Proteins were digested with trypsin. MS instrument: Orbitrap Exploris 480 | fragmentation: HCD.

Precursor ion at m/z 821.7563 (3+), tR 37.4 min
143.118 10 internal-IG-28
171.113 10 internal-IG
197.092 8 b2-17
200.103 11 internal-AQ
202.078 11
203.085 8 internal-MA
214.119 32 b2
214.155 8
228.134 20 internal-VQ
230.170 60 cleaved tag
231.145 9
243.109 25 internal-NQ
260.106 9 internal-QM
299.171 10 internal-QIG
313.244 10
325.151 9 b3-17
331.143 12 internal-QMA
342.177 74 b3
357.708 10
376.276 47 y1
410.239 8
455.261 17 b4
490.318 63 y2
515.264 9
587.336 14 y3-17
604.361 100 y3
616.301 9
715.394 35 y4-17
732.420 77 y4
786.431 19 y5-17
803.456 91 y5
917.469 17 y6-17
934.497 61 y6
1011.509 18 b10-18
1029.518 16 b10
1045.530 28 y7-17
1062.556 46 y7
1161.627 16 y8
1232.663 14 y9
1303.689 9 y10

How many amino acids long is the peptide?
21 residues.

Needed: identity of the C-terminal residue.
It is lysine (K).

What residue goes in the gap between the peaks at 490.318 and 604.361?
The spacing of 114.043 matches asparagine (N), whose residue mass is 114.043.

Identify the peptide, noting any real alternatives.
  VNQIGSLSETMAAVQMAQNNK[TMT6plex] | 0.99

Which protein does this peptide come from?
Enolase (eno, A0AAD0YXQ1, Chryseobacterium indologenes), residues 341 to 361.